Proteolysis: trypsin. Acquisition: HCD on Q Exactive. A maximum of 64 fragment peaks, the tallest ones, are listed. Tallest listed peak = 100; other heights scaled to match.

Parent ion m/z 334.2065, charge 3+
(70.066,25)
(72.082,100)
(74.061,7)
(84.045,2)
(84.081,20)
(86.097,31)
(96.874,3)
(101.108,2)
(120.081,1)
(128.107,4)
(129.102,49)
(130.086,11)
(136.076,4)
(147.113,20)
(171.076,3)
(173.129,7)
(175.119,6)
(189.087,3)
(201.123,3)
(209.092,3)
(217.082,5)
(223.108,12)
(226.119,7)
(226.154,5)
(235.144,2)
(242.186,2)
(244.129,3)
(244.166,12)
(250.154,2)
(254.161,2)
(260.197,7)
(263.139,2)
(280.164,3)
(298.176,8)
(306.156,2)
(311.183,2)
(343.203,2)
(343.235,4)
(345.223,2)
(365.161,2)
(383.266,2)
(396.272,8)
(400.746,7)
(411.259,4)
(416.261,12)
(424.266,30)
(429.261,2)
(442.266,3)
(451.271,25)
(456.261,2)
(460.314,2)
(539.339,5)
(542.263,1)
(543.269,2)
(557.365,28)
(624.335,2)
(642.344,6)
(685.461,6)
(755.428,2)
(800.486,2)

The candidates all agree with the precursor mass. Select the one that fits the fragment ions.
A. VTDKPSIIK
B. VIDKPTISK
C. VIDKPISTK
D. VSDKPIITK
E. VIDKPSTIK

Answer: A

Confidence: 90%
Not ruled out: VTDKPSLIK - 10%
Peaks accounted for, taking the likeliest candidate: y1+ = 147.113, y1++ = 74.061, y2+ = 260.197, y4+ = 460.314, y5+ = 557.365, y6+ = 685.461, y6++ = 343.235, y7+ = 800.486, y7++ = 400.746, y8++ = 451.271, b2+ = 201.123, y1-H2O+ = 129.102, y1-NH3+ = 130.086, y2-H2O+ = 242.186, y8-H2O++ = 442.266, b6-NH3++ = 306.156, a2+ = 173.129, internal TD-CO = 189.087, internal TD = 217.082, internal KP = 226.154, internal DK = 244.129, internal PSI-H2O = 280.164, internal PSI = 298.176, internal PSII = 411.259, immonium P = 70.066, immonium V = 72.082, immonium K-NH3 = 84.081, immonium L/I = 86.097, immonium K = 101.108